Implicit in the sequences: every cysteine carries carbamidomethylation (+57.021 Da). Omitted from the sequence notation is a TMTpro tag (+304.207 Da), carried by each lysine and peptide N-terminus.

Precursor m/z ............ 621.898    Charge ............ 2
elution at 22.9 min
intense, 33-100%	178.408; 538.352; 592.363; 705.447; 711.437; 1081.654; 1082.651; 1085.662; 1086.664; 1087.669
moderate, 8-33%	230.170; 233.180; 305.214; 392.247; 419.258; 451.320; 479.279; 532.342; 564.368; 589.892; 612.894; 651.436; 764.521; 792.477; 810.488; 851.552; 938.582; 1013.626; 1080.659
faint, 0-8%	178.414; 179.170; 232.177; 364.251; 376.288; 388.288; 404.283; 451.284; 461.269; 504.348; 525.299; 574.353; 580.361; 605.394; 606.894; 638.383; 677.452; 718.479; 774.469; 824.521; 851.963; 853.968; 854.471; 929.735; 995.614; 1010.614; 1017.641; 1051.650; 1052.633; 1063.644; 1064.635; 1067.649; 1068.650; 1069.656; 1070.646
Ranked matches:
1. SSLIIHLR (confidence 45%)
2. SSLLLHLR (confidence 45%)
Neutral mass: 1241.781 Da
Fragment assignments, taking the likeliest candidate:
  305.214 tag ion
  364.251 a1
  392.247 b1
  451.284 a2
  461.269 b2-18
  479.279 b2
  538.352 y4
  564.368 a3
  574.353 b3-18
  592.363 b3
  612.894 prec-18^2
  651.436 y5
  677.452 a4
  705.447 b4
  764.521 y6
  851.552 y7

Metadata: Sample species: Homo sapiens. Recorded for this sample: strain: HCT116; material: cell lysate; extract: soluble fraction after 48-58 °C heat gradient; multiplexed treatments: water control, O-acetyl-ADP-ribose, ADP-ribose, nicotinamide, NAD, AMP (1 mM each). The enzyme used for digestion was trypsin. The instrument was Orbitrap Fusion Lumos, and the fragmentation method was HCD.